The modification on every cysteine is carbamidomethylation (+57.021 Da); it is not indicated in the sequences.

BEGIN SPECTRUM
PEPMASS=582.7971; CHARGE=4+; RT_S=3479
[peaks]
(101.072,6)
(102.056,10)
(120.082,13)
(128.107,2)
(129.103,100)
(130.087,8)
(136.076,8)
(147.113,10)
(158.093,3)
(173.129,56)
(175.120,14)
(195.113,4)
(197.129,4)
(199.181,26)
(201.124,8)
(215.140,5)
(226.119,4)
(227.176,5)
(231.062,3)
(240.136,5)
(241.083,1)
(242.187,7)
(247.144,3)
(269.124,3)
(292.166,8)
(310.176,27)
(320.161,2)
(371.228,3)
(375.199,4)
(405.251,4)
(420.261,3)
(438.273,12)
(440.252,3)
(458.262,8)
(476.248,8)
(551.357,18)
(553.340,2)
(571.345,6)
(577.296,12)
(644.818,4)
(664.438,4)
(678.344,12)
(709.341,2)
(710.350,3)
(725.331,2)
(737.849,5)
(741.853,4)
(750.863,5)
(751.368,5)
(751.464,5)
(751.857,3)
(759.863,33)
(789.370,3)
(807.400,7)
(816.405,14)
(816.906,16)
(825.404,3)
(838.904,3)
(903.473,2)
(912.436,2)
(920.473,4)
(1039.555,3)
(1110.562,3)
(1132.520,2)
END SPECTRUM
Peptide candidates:
* SLKELQEM(ox)DKDDESLIKYK: near certain, 99%
PTMs: oxidation on M8 | Chemical formula: C100H166N24O37S | Explained intensity: 56% | From protein: Rho GDP-dissociation inhibitor 2 (ARHGDIB, P52566) | Protein's organism: Homo sapiens | Precursor neutral mass: 2327.159 Da | Stretches of unproven order: S1-L2, K3-E4, Q6-E7, M8-K10, D11-E13
What each peak is:
y1	147.113
y2	310.176
y3	438.273
y4	551.357
y5	664.438
y6	751.464
y9	1110.562
y12++	750.863
b2	201.124
b4	458.262
b5	571.345
y1-H2O	129.103
y1-NH3	130.087
y2-H2O	292.166
y3-H2O	420.261
y12-H2O++	741.853
b4-H2O	440.252
b5-H2O	553.340
a2	173.129
internal LKE	371.228
internal IKY	405.251
immonium Q	101.072
immonium E	102.056
immonium Y	136.076
y12++ isotope	751.368

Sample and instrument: organism=Homo sapiens. Recorded for this sample: material: peripheral blood mononuclear cells; treatment: inflammatory stimulation plus dexamethasone; extract: cytoplasmic proteins. The proteins underwent trypsin digestion. Fragmentation type: HCD.